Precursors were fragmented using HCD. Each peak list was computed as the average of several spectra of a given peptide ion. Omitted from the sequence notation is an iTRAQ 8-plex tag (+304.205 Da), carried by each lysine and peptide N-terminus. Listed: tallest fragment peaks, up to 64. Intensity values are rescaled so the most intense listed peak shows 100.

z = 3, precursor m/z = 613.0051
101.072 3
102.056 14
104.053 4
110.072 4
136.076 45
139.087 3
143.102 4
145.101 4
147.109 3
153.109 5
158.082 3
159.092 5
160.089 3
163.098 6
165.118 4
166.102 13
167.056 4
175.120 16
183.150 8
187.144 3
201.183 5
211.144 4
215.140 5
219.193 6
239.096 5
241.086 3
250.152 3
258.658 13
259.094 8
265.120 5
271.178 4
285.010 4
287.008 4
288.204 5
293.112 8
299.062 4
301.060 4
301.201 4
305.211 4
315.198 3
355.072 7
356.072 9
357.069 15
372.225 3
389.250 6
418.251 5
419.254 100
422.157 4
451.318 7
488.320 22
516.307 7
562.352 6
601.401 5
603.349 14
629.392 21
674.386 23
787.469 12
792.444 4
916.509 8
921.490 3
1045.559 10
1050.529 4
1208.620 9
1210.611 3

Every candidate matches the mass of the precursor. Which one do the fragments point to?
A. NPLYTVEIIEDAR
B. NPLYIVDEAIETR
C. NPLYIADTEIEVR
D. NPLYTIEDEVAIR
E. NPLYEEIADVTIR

E. The number of matched b and y ions is 7 for A, 7 for B, 8 for C, 8 for D and 16 for E.

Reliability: 0.99
Explained peaks:
102.06: imm. E
136.08: imm. Y
175.12: y1
183.15: internal-PL-CO
187.14: internal-TI-CO
211.14: internal-PL
215.14: internal-TI
241.09: internal-EE-H2O
259.09: internal-EE
265.12: internal-YE-CO
271.18: y2-NH3
288.20: y2
293.11: internal-YE
305.21: intact tag
372.23: y3-NH3
389.25: y3
419.25: b1
422.16: internal-YEE
488.32: y4
516.31: b2
601.40: a3
603.35: y5
629.39: b3
674.39: y6
787.47: y7
792.44: b4
916.51: y8
921.49: b5
1045.56: y9
1050.53: b6
1208.62: y10